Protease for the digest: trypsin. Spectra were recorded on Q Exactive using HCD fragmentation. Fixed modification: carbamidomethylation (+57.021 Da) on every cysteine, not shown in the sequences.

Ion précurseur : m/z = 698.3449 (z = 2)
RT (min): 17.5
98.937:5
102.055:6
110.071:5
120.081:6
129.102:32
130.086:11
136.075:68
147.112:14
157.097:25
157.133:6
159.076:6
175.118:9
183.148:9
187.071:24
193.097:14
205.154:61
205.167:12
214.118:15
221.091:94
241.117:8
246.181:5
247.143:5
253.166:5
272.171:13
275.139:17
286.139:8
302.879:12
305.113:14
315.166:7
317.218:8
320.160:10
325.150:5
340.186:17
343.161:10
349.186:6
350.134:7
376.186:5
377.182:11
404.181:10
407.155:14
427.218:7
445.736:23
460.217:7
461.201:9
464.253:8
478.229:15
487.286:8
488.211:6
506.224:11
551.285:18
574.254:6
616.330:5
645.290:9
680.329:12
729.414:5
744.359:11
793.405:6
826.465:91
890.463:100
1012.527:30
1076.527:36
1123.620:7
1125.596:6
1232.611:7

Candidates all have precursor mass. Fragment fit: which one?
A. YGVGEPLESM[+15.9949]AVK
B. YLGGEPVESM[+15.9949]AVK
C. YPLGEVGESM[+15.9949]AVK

Answer: A

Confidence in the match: secure
Peak annotations:
- y8, 890.463
- b2, 221.091
- y8-CH4SO, 826.465
- Imm-Y, 136.075
- y10, 1076.527
- y1-H2O, 129.102
- y10-CH4SO, 1012.527
- internal GV, 157.097
- internal GE, 187.071
- y8²⁺, 445.736
- y5, 551.285
- internal EPL, 340.186
- a5, 478.229
- internal GVG, 214.118
- y1, 147.112
- a2, 193.097
- y6, 680.329
- b5, 506.224
- y1-NH3, 130.086
- b4, 377.182
- b3, 320.160
- internal GVGE, 343.161
- internal PLESM[+15.9949]A, 645.290
- y5-CH4SO, 487.286
- y4, 464.253
- internal VGE, 286.139
- y3, 317.218
- internal PLES, 427.218
- y12, 1232.611
- Imm-E, 102.055
- internal GE-CO, 159.076
- internal PLESM[+15.9949], 574.254
- a4, 349.186
- y7, 793.405
- b5-H2O, 488.211
- y2, 246.181
- y7-CH4SO, 729.414
- y6-CH4SO, 616.330